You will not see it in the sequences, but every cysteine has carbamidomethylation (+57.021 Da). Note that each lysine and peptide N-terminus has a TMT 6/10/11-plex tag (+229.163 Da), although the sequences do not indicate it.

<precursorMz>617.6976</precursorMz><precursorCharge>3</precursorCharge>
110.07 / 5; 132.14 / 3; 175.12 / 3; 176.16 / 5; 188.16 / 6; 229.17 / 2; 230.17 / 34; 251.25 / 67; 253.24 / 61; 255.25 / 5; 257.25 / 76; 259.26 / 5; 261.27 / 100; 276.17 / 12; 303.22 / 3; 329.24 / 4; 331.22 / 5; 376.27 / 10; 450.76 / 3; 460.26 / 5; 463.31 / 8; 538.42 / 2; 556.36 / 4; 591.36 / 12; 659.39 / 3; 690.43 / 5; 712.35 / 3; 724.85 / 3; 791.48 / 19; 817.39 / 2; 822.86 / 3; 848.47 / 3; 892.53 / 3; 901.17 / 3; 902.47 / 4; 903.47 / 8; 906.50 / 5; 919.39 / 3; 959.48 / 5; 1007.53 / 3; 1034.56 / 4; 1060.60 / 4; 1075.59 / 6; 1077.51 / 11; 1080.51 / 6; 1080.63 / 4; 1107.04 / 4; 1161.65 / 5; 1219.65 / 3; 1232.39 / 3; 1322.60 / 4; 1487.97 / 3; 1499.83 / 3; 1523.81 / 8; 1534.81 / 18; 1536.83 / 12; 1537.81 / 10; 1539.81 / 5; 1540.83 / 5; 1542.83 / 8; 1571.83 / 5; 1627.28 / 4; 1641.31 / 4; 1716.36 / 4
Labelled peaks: 376.27: y1, 463.31: y2, 591.36: y3, 690.43: y4, 791.48: y5, 906.50: y6, 1034.56: y7, 331.22: b1, 460.26: b2, 1060.60: b5, 1161.65: b6, 303.22: a1, 230.17: whole tag
Leading candidate: TEKQDTVQSK
Chance of being right: 0.90
Next best: none
PTMs: only the fixed ones
Elemental formula: C71[13C]12H142N17[15N]3O26
Mass error: -0.4 ppm
Bond coverage: 9 of 9
From protein: Protein DEK (MGAL_10B037649, A0A8B6DCF7)
Residues: 52-61
Taxon: Mytilus galloprovincialis
Stretches of unproven order: none

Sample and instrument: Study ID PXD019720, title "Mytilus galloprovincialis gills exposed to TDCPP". Organism of origin: Mytilus galloprovincialis. Experimental condition: run type: fraction series; material: gills; mixed conditions: control, solvent control (acetone) and TDCPP 10 µg/L at 7 and 28 days; extract: high pH reversed-phase peptide fraction; fraction: fraction 4. Proteolysis: trypsin. The instrument in this experiment was LTQ Orbitrap Elite.